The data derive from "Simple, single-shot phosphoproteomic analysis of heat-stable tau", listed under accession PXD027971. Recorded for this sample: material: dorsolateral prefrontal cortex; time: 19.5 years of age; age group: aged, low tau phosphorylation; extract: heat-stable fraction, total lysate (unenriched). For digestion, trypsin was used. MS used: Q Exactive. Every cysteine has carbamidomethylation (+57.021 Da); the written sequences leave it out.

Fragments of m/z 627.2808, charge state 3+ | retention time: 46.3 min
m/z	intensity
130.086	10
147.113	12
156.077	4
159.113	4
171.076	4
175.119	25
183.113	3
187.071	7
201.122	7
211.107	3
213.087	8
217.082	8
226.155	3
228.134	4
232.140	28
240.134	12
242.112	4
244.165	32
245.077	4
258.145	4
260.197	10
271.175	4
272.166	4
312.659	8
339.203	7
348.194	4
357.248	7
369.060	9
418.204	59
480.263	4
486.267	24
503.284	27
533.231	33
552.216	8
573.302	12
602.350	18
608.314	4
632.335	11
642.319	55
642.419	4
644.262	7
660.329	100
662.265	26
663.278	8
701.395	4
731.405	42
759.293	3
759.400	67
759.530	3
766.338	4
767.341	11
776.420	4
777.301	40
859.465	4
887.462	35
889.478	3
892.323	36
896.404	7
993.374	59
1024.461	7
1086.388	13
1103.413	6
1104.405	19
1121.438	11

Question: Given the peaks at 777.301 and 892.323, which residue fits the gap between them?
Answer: A gap of 115.022 fits aspartate (D), residue mass 115.027.

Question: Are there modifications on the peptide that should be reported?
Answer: Modifications to report: none.

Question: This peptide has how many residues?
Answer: The peptide is 17 residues long.

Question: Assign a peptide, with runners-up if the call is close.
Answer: RITDSSVQTDDEDGEGR (0.99)

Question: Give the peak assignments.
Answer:
y1 175.119
y2 232.140
y4 418.204
y5 533.231
y7 777.301
y8 892.323
y9 993.374
y10 1121.438
b4 486.267
b5 573.302
b6 660.329
b7 759.400
b8 887.462
y6-H2O 644.262
y7-H2O 759.293
y10-H2O 1103.413
y10-NH3 1104.405
y10-H2O²⁺ 552.216
b6-H2O 642.319
a6 632.335
a7 731.405
a8 859.465
int GE 187.071
int TD 217.082
int VQ 228.134
int DE 245.077

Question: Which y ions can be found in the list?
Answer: y1, y2, y4, y5, y7, y8, y9 and y10.

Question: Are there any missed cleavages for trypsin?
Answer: 1 skipped, after R1.

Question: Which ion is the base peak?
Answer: The peak at m/z 660.329 belongs to b6, i.e. the first 6 residues (RITDSS), charge 1+.

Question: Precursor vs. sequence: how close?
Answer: The calculated m/z comes out at 627.2803, for an error of +0.8 ppm.